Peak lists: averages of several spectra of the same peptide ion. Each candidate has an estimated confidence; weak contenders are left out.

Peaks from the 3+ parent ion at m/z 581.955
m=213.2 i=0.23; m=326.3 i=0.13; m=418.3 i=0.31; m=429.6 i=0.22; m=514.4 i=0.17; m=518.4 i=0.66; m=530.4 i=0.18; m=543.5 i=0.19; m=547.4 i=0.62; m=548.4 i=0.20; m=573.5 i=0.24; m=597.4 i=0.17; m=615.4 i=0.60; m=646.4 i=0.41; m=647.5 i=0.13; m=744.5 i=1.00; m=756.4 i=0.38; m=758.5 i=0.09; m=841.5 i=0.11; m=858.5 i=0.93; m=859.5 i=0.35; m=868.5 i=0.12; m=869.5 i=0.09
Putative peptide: QTAETQNIDPVEDRK (90%)
Mods: none
Chemical formula: C71H118N22O29
Calculated monoisotopic mass: 1742.8435 Da
Bond coverage: 5 of 14
Order taken from the database: Q1-Q6, N7-I8, D9-P10, D13-K15
Identified fragments: 213.2 b2-NH3, 418.3 y3, 429.6 y7^2, 514.4 b5-NH3, 530.4 y4-NH3, 543.5 y9^2, 547.4 y4, 548.4 y4 isotope, 646.4 y5, 647.5 y5 isotope, 841.5 y7-NH3, 858.5 y7, 859.5 y7 isotope, 868.5 b8-H2O

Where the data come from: Source organism: Zea mays. Fragmentation = HCD. Low-resolution MS/MS; allow 0.5 m/z on fragment masses.